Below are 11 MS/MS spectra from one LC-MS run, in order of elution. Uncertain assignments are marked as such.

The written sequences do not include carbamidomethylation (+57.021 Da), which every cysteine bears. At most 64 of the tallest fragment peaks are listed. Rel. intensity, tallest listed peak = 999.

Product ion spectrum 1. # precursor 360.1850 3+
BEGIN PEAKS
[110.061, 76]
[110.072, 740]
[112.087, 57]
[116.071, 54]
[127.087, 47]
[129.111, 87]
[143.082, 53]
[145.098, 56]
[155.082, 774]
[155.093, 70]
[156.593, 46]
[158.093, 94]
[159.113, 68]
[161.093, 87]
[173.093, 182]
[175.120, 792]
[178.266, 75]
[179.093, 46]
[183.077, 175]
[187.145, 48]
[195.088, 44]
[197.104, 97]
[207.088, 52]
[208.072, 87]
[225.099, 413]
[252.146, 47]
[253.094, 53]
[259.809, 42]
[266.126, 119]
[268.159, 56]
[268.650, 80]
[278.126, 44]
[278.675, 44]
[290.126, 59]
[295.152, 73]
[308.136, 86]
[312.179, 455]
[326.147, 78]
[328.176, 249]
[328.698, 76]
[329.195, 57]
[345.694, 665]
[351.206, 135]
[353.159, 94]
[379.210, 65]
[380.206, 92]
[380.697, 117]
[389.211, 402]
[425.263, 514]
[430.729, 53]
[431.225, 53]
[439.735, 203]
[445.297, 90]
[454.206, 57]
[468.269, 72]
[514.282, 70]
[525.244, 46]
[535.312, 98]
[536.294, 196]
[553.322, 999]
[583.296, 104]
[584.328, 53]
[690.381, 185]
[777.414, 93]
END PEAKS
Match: EATSHQLHR
Estimated probability: 99%
Monoisotopic mass: 1077.5316 Da
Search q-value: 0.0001
Precursor neutral mass: 1077.533 Da
Fragment ions:
| m/z | ion |
|---|---|
| 553.322 | y4+ |
| 175.120 | y1+ |
| 110.072 | imm. H |
| 345.694 | y5++ |
| 425.263 | y3+ |
| 312.179 | y2+ |
| 225.099 | internal-SH |
| 389.211 | y6++ |
| 439.735 | y7++ |
| 536.294 | y4-NH3+ |
| 690.381 | y5+ |
| 173.093 | a2+ |
| 183.077 | b2-H2O+ |
| 266.126 | internal-HQ |
| 380.697 | y6-NH3++ |
| 535.312 | y4-H2O+ |
| 197.104 | internal-SH-CO |
| 158.093 | y1-NH3+ |
| 353.159 | internal-SHQ |
| 777.414 | y6+ |
| 380.206 | y6-H2O++ |
| 308.136 | internal-TSH-H2O |
| 268.650 | y4-NH3++ |
| 326.147 | internal-TSH |
| 295.152 | y2-NH3+ |
| 379.210 | internal-HQL |
| 454.206 | internal-TSHQ |
| 112.087 | imm. R-NH3 |
| 430.729 | y7-H2O++ |
| 431.225 | y7-NH3++ |
| 207.088 | internal-SH-H2O |
| 156.593 | y2++ |
| 259.809 | y6+++ |

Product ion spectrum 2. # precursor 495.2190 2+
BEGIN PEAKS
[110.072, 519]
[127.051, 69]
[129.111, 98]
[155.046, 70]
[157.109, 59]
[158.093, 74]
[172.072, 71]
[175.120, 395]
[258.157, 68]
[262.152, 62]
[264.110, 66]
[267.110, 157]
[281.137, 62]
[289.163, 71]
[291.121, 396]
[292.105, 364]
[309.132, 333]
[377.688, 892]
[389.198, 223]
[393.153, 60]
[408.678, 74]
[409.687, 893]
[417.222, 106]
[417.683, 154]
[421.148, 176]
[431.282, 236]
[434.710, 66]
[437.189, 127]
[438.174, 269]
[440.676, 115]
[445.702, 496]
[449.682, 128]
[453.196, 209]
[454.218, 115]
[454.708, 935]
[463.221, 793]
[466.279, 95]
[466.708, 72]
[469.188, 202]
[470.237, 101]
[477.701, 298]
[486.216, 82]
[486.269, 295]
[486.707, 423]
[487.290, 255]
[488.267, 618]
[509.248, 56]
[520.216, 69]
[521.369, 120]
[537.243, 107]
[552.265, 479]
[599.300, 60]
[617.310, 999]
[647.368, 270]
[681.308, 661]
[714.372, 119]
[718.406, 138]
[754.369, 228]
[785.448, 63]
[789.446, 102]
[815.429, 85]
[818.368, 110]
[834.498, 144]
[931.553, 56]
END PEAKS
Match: GNHEVMM(+15.99)R
Estimated probability: 60%
Alternatives: GNHEVM(+15.99)MR, 35%
The peaks do not settle the modification site.
Precursor neutral mass: 988.423 Da
Fragment ions, taking the likeliest candidate:
| m/z | ion |
|---|---|
| 617.310 | y5-CH4SO+ |
| 409.687 | y6++ |
| 377.688 | y6-CH4SO++ |
| 463.221 | parent-CH4SO++ |
| 681.308 | y5+ |
| 488.267 | y4-CH4SO+ |
| 110.072 | imm. H |
| 552.265 | y4+ |
| 486.707 | parent-NH3++ |
| 291.121 | b3-H2O+ |
| 175.120 | y1+ |
| 292.105 | b3-NH3+ |
| 309.132 | b3+ |
| 438.174 | b4+ |
| 754.369 | y6-CH4SO+ |
| 389.198 | y3-CH4SO+ |
| 453.196 | y3+ |
| 421.148 | b4-NH3+ |
| 818.368 | y6+ |
| 537.243 | b5+ |
| 486.216 | parent-H2O++ |
| 158.093 | y1-NH3+ |
| 466.708 | y7++ |
| 172.072 | b2+ |
| 155.046 | b2-NH3+ |
| 520.216 | b5-NH3+ |
| 258.157 | y2-CH4SO+ |
| 434.710 | y7-CH4SO++ |
| 281.137 | a3+ |
| 157.109 | y1-H2O+ |
| 509.248 | a5+ |

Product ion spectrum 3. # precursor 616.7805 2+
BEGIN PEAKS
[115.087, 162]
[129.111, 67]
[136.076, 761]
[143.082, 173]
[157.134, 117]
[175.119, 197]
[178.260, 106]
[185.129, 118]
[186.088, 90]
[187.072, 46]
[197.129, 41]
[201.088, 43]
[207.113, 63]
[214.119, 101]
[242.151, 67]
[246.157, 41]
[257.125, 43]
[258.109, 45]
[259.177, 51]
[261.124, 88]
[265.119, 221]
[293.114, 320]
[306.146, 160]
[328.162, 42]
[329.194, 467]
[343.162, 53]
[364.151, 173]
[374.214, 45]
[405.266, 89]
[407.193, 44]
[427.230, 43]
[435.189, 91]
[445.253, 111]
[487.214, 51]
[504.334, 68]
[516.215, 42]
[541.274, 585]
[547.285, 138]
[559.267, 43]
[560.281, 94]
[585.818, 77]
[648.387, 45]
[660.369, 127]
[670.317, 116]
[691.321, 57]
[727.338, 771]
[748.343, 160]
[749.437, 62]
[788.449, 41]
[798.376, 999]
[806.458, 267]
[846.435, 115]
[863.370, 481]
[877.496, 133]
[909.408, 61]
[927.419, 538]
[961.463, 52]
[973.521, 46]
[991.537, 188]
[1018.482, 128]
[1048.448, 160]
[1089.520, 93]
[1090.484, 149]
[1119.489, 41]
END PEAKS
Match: AAYEAGEPDGPR
Estimated probability: 99%
Monoisotopic mass: 1231.5469 Da
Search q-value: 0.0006
Precursor neutral mass: 1231.546 Da
Fragment ions:
| m/z | ion |
|---|---|
| 798.376 | y8+ |
| 727.338 | y7+ |
| 136.076 | imm. Y |
| 541.274 | y5+ |
| 927.419 | y9+ |
| 329.194 | y3+ |
| 293.114 | internal-YE |
| 265.119 | internal-YE-CO |
| 175.119 | y1+ |
| 143.082 | b2+ |
| 364.151 | internal-AYE |
| 115.087 | a2+ |
| 306.146 | b3+ |
| 1090.484 | y10+ |
| 670.317 | y6+ |
| 435.189 | b4+ |
| 909.408 | y9-H2O+ |
| 187.072 | internal-GE |
| 258.109 | internal-EAG |
| 407.193 | a4+ |
| 201.088 | internal-EA |
Probable second peptide in the scan: AAAGDGEIATAER (2+), giving b3+ 214.119, y5+ 547.285, y6+ 660.369, y8+ 846.435, y9+ 961.463, y10+ 1018.482, y11+ 1089.520

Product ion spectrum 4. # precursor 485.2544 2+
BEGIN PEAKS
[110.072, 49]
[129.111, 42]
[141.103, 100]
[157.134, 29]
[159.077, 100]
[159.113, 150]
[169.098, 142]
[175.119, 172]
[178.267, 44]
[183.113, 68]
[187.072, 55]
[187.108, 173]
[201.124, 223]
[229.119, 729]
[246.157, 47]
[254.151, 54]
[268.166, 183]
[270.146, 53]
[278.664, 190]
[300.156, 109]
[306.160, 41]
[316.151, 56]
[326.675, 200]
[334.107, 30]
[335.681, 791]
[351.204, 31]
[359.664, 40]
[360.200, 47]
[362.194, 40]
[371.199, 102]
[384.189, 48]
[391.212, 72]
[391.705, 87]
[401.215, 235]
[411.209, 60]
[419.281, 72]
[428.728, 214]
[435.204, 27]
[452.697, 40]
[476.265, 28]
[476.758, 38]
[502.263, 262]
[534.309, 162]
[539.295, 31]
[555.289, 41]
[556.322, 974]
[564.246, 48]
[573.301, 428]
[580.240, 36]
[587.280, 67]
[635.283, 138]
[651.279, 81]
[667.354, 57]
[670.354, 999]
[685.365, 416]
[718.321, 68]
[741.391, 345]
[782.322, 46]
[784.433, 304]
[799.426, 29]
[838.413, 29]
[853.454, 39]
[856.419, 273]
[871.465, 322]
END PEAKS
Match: LDAPATPER
Estimated probability: 99%
Monoisotopic mass: 968.4927 Da
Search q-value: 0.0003
Precursor neutral mass: 968.494 Da
Fragment ions:
| m/z | ion |
|---|---|
| 670.354 | y6+ |
| 335.681 | y6++ |
| 229.119 | b2+ |
| 573.301 | y5+ |
| 741.391 | y7+ |
| 856.419 | y8+ |
| 502.263 | y4+ |
| 401.215 | y3+ |
| 201.124 | a2+ |
| 326.675 | y6-H2O++ |
| 175.119 | y1+ |
| 169.098 | internal-AP |
| 300.156 | b3+ |
| 371.199 | y7++ |
| 159.077 | internal-DA-CO |
| 141.103 | internal-AP-CO |
| 187.072 | internal-DA |
| 270.146 | internal-PAT |
| 384.189 | y3-NH3+ |
| 555.289 | y5-H2O+ |
| 362.194 | y7-H2O++ |
| 838.413 | y8-H2O+ |
Probable second peptide in the scan: VSVEPVNAR (2+), giving b2+ 187.108, y2+ 246.157, y3+ 360.200, y5+ 556.322, y6+ 685.365, y7+ 784.433, y8+ 871.465

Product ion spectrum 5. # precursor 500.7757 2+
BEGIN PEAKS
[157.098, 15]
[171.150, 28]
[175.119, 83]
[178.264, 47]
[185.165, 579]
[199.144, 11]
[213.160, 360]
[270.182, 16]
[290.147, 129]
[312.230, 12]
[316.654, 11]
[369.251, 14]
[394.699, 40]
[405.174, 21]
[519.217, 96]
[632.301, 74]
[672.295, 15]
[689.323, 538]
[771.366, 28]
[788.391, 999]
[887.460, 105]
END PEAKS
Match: IVVGLNDDR
Estimated probability: 99%
Monoisotopic mass: 999.5349 Da
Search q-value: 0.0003
Precursor neutral mass: 999.537 Da
Fragment ions:
| m/z | ion |
|---|---|
| 788.391 | y7+ |
| 185.165 | a2+ |
| 689.323 | y6+ |
| 213.160 | b2+ |
| 290.147 | y2+ |
| 887.460 | y8+ |
| 519.217 | y4+ |
| 175.119 | y1+ |
| 632.301 | y5+ |
| 394.699 | y7++ |
| 171.150 | internal-VV-CO |
| 771.366 | y7-NH3+ |
| 405.174 | y3+ |
| 270.182 | internal-VGL |
| 672.295 | y6-NH3+ |
| 157.098 | internal-VG |
| 369.251 | b4+ |
| 312.230 | b3+ |
| 316.654 | y5++ |
| 199.144 | internal-VV |

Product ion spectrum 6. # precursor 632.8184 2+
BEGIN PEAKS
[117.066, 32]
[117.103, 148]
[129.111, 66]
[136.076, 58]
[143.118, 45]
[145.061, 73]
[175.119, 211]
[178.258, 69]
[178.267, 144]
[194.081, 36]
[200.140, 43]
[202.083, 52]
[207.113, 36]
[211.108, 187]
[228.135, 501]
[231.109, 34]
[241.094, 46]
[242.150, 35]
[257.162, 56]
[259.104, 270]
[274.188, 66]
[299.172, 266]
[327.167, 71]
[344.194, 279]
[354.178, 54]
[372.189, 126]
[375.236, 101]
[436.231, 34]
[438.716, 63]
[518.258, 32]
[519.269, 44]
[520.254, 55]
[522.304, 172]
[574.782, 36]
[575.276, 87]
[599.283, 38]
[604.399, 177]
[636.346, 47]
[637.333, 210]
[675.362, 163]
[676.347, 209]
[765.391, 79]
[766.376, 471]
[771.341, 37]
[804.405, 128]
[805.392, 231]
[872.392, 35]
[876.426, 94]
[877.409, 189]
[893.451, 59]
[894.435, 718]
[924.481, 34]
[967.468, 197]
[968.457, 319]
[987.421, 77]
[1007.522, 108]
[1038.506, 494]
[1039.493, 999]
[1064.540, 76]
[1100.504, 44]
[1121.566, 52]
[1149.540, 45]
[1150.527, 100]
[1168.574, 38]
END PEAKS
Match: SGGGLQENFTVR
Estimated probability: 99%
Monoisotopic mass: 1263.6208 Da
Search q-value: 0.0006
Precursor neutral mass: 1263.622 Da
Fragment ions:
| m/z | ion |
|---|---|
| 344.194 | a5+ |
| 259.104 | b4+ |
| 175.119 | y1+ |
| 522.304 | y4+ |
| 372.189 | b5+ |
| 375.236 | y3+ |
| 876.426 | y7-NH3+ |
| 765.391 | y6+ |
| 145.061 | b2+ |
| 274.188 | y2+ |
| 438.716 | y7-NH3++ |
| 893.451 | y7+ |
| 257.162 | y2-NH3+ |
| 354.178 | b5-H2O+ |
| 202.083 | b3+ |
| 636.346 | y5+ |
| 241.094 | b4-H2O+ |
| 872.392 | b9-H2O+ |
| 231.109 | a4+ |
| 117.066 | a2+ |

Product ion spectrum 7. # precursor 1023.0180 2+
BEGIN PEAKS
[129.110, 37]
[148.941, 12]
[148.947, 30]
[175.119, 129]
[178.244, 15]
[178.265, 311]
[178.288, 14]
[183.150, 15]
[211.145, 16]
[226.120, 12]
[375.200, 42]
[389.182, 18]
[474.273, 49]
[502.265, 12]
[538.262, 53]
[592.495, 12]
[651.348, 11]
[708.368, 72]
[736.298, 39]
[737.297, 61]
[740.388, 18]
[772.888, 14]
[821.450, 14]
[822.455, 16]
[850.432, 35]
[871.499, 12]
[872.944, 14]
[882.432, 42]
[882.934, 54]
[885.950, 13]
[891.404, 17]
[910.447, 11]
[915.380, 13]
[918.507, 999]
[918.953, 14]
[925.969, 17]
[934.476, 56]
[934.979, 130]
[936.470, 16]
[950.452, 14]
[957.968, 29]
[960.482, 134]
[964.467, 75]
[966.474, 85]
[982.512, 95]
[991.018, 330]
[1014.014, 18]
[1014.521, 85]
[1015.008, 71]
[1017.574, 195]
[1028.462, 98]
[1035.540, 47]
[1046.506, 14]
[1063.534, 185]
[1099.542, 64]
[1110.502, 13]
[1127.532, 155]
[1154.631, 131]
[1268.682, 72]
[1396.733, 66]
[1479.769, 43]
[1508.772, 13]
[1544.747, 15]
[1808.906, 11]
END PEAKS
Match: LPAGYM(+15.99)QNHVPLGLYAER
Estimated probability: 99%
Monoisotopic mass: 2044.0200 Da
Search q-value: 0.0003
Precursor neutral mass: 2044.021 Da
Fragment ions:
| m/z | ion |
|---|---|
| 918.507 | y8+ |
| 991.018 | parent-CH4SO++ |
| 1017.574 | y9+ |
| 1063.534 | b10-CH4SO+ |
| 1127.532 | b10+ |
| 1154.631 | y10+ |
| 175.119 | y1+ |
| 1028.462 | b9+ |
| 966.474 | y17++ |
| 964.467 | b9-CH4SO+ |
| 1268.682 | y11+ |
| 708.368 | y6+ |
| 1396.733 | y12+ |
| 1099.542 | a10+ |
| 934.476 | y17-CH4SO++ |
| 882.934 | y15++ isotope |
| 538.262 | y4+ |
| 474.273 | a5+ |
| 1479.769 | y13-CH4SO+ |
| 375.200 | y3+ |
| 882.432 | y15++ |
| 850.432 | y15-CH4SO++ |
| 957.968 | y17-NH3++ |
| 1014.014 | parent-H2O++ |
| 389.182 | internal-PAGY |
| 891.404 | b8+ |
| 211.145 | b2+ |
| 183.150 | a2+ |
| 821.450 | y7+ |
| 1110.502 | b10-NH3+ |
| 502.265 | b5+ |
| 226.120 | internal-PAG |
| 651.348 | y5+ |

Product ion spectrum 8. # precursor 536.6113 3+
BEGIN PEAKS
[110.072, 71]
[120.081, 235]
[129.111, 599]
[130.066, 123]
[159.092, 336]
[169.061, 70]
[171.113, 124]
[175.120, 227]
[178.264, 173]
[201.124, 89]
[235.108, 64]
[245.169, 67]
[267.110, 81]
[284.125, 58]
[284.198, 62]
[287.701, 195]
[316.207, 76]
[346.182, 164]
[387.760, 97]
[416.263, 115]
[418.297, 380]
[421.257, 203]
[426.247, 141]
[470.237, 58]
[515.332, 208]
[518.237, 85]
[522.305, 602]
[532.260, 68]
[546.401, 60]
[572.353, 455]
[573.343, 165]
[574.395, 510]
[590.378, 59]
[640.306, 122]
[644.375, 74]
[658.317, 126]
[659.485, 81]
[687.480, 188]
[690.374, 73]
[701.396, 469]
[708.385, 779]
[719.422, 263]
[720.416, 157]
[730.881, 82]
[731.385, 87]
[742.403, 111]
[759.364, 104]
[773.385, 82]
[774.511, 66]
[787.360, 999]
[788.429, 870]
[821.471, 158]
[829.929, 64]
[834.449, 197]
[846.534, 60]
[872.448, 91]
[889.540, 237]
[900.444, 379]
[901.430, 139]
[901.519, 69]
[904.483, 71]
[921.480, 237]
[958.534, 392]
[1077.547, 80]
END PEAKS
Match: RPSESTEIWTFVR
Estimated probability: 99%
Monoisotopic mass: 1606.8104 Da
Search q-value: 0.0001
Precursor neutral mass: 1606.812 Da
Fragment ions:
| m/z | ion |
|---|---|
| 787.360 | b7+ |
| 708.385 | y5+ |
| 522.305 | y4+ |
| 900.444 | b8+ |
| 159.092 | imm. W |
| 120.081 | imm. F |
| 175.120 | y1+ |
| 421.257 | y3+ |
| 346.182 | y5-NH3++ |
| 821.471 | y6+ |
| 658.317 | b6+ |
| 640.306 | b6-H2O+ |
| 759.364 | a7+ |
| 872.448 | a8+ |
| 690.374 | y5-H2O+ |
| 470.237 | b4+ |

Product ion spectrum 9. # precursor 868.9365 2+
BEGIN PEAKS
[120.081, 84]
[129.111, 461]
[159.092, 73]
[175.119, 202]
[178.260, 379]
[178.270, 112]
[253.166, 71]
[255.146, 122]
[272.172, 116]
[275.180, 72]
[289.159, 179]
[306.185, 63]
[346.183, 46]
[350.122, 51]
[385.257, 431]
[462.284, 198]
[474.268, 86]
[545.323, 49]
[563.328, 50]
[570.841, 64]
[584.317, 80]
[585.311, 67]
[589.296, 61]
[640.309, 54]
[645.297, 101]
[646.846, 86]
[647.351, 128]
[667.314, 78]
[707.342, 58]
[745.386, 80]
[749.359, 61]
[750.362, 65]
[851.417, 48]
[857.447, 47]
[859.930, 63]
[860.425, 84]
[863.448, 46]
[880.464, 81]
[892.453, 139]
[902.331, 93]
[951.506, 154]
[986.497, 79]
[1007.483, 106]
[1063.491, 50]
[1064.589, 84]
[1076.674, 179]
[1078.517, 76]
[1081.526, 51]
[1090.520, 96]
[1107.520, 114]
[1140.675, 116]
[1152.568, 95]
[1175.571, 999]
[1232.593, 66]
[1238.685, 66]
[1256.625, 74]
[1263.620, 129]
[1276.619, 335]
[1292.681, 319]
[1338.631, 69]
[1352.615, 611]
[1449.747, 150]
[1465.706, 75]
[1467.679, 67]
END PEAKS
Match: LREGEASFAEFDLPR
Estimated probability: 99%
Monoisotopic mass: 1735.8529 Da
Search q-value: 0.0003
Precursor neutral mass: 1735.858 Da
Fragment ions:
| m/z | ion |
|---|---|
| 1352.615 | b12+ |
| 385.257 | y3+ |
| 175.119 | y1+ |
| 647.351 | y5+ |
| 255.146 | y2-NH3+ |
| 272.172 | y2+ |
| 1090.520 | b10+ |
| 1152.568 | y10+ |
| 120.081 | imm. F |
| 860.425 | parent-NH3++ |
| 1465.706 | b13+ |
| 253.166 | b2-NH3+ |
| 1338.631 | y12+ |
| 1467.679 | y13+ |
| 859.930 | parent-H2O++ |
| 1081.526 | y9+ |

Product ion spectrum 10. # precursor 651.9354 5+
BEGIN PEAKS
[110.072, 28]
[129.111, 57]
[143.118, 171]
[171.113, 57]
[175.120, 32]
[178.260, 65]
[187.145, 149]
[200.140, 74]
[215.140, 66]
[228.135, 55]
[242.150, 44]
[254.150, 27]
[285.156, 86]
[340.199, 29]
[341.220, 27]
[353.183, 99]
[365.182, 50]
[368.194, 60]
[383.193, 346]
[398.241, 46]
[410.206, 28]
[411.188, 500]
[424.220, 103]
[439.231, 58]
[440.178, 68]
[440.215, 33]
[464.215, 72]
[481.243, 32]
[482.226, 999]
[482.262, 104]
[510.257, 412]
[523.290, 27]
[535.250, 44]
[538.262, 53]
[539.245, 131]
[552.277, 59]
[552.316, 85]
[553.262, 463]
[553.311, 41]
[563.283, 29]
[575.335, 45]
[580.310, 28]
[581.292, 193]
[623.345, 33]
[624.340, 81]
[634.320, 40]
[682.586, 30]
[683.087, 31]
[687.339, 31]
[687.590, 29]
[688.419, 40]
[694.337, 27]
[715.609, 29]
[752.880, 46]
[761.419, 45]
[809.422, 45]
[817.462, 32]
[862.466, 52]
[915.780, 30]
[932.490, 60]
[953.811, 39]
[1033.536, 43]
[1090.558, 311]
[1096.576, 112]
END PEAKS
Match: GINLLGAESHTDVTMVLGHDVPHTGSTEVIR
Estimated probability: 90%
Monoisotopic mass: 3254.6354 Da
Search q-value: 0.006
Precursor neutral mass: 3254.641 Da
Fragment ions:
| m/z | ion |
|---|---|
| 143.118 | a2+ |
| 1096.576 | y10+ |
| 285.156 | b3+ |
| 171.113 | b2+ |
| 862.466 | y8+ |
| 752.880 | y14++ |
| 398.241 | b4+ |
| 761.419 | y7+ |
| 809.422 | y15++ |
| 175.120 | y1+ |
| 915.780 | y26+++ |
| 110.072 | imm. H |
Probable second peptide in the scan: TLGTDEIMAVVR (2+), giving b2+ 215.140, y5+ 575.335, y6+ 688.419, y7+ 817.462, y8+ 932.490, y9+ 1033.536, y10+ 1090.558

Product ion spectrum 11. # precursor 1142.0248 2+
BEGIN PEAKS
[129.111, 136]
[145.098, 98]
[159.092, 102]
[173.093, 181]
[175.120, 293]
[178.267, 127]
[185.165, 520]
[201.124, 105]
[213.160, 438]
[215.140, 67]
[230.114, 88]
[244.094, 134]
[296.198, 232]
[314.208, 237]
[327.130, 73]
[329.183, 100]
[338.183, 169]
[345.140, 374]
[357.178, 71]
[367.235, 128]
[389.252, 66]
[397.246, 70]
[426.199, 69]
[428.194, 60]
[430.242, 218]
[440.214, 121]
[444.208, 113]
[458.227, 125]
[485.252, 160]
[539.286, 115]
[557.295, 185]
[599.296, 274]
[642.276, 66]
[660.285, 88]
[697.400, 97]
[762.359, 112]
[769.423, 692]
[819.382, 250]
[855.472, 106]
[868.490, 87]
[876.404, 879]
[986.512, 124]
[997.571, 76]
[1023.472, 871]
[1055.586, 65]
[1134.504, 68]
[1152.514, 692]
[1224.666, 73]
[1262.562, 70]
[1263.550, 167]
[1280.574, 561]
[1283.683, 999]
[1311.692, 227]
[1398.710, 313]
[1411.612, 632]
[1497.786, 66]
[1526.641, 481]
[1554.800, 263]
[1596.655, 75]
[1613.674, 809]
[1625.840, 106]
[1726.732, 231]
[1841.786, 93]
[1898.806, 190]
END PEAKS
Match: IVTAGDLSDMQEFGGYNFYR
Estimated probability: 99%
Monoisotopic mass: 2282.0314 Da
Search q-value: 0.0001
Precursor neutral mass: 2282.035 Da
Fragment ions:
| m/z | ion |
|---|---|
| 876.404 | y7+ |
| 1023.472 | y8+ |
| 1613.674 | y13+ |
| 1152.514 | y9+ |
| 1411.612 | y11+ |
| 1280.574 | y10+ |
| 185.165 | a2+ |
| 1526.641 | y12+ |
| 213.160 | b2+ |
| 345.140 | internal-TAGD |
| 175.120 | y1+ |
| 599.296 | y4+ |
| 819.382 | y6+ |
| 314.208 | b3+ |
| 296.198 | b3-H2O+ |
| 1898.806 | y16+ |
| 557.295 | b6+ |
| 173.093 | internal-TA |
| 338.183 | y2+ |
| 1263.550 | y10-NH3+ |
| 485.252 | y3+ |
| 244.094 | internal-AGD |
| 367.235 | b4-H2O+ |
| 539.286 | b6-H2O+ |
| 762.359 | y5+ |
| 201.124 | internal-VT |
| 329.183 | internal-VTAG |
| 145.098 | internal-TA-CO |
| 1841.786 | y15+ |
| 230.114 | internal-TAG |
| 1596.655 | y13-NH3+ |
| 357.178 | internal-AGDL |
| 1262.562 | y10-H2O+ |
| 1134.504 | y9-H2O+ |
Probable second peptide in the scan: IVSWATAGVDPSIMGTGPIPASR (2+), giving y4+ 430.242, y7+ 697.400, y9+ 855.472, y10+ 986.512, y13+ 1283.683, y14+ 1398.710, y15+ 1497.786, y16+ 1554.800, y17+ 1625.840

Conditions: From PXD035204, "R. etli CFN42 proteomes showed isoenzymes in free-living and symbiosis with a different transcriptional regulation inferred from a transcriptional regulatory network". The sample analysed here came from Rhizobium etli CFN 42. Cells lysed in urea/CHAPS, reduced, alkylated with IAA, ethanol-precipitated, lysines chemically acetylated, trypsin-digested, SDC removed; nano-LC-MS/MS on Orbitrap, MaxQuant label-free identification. Sample conditions: strain: CFN42; material: free-living cells; setting: free-living culture; time: 6 h growth; medium: minimal medium with ammonium chloride and succinate. Digested with trypsin. Instrument: LTQ; fragmentation: HCD.